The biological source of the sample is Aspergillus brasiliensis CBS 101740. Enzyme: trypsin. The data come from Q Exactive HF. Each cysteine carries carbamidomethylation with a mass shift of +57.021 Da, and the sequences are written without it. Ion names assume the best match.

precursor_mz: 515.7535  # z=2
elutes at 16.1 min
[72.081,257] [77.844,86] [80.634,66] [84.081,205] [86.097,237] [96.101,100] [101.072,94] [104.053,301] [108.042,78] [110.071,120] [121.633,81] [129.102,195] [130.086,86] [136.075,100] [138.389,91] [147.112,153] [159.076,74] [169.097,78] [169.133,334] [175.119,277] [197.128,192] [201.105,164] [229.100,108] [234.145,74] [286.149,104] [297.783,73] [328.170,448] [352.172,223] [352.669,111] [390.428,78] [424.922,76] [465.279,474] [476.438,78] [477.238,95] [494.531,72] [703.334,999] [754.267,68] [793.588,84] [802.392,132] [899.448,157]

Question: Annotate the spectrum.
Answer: y6 (703.334); b3 (328.170); PV-CO internal (169.133); imm M (104.053); y1 (175.119); imm V (72.081); y6++ (352.172); PV internal (197.128); a2 (201.105); y8 (899.448); y7 (802.392); b2 (229.100); y4 (477.238)

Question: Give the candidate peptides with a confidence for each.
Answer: MPVPENTSR
Chance of being right: 99%
Close rivals: none

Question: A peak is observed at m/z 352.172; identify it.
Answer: m/z 352.172 is assigned as y6++, that is, the last 6 residues (PENTSR), charge 2+.

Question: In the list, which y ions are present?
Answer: y1, y4, y6, y7 and y8.

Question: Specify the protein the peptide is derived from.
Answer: Pyruvate dehydrogenase E1 component subunit alpha (ASPBRDRAFT_54744, A0A1L9UMV6), residues 369 to 377.

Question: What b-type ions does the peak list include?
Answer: b2 and b3.